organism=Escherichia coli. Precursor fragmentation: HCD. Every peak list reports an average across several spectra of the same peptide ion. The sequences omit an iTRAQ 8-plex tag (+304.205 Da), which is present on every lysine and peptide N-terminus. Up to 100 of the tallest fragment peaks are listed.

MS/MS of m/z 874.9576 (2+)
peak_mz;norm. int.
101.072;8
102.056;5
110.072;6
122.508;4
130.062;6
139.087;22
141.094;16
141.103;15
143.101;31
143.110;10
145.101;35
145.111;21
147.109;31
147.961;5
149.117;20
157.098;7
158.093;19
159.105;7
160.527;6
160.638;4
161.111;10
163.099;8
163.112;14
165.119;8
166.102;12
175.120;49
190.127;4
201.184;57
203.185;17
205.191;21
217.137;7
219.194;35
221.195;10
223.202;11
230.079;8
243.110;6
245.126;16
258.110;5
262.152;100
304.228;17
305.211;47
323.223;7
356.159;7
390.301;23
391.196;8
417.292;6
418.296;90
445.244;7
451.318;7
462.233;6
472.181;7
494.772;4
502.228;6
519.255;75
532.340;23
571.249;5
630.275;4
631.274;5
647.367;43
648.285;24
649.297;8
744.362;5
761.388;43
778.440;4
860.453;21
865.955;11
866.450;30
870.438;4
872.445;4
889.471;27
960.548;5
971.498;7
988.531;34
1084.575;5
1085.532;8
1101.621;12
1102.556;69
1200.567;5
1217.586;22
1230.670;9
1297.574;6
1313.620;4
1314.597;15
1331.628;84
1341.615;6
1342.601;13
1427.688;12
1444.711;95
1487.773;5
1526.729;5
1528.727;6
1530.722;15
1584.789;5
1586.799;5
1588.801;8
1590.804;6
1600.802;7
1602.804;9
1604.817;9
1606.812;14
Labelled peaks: 175.120 y1, 262.152 y2, 391.196 y3, 462.233 y4, 519.255 y5, 860.453 y8, 1102.556 y10, 1217.586 y11, 1331.628 y12, 418.296 b1, 532.340 b2, 647.367 b3, 889.471 b5, 988.531 b6, 1101.621 b7, 1230.670 b8, 1487.773 b11, 158.093 y1-NH3, 245.126 y2-NH3, 502.228 y5-NH3, 631.274 y6-NH3, 1085.532 y10-NH3, 1200.567 y11-NH3, 1313.620 y12-H2O, 1314.597 y12-NH3, 872.445 b5-NH3, 390.301 a1, 960.548 a6, 865.955 p-H2O(2+), 866.450 p-NH3(2+), 230.079 int. ND, 243.110 int. NQ, 258.110 int. EGA, 472.181 int. NDNQ, 101.072 Q immonium, 102.056 E immonium, 305.211 whole tag
Possible peptides:
1. INDNQVIEGAESR (confidence 99%)
Mods: only the fixed ones
Formula: C65[13C]7H121N22[15N]O27
Calculated monoisotopic mass: 1747.9007 Da
Share of listed intensity explained: 52%
Bond coverage: 11 of 12
From protein: 2,3,4,5-tetrahydropyridine-2,6-dicarboxylate N-succinyltransferase (dapD, P0A9D8)
Residues: 69-81
Taxon: Escherichia coli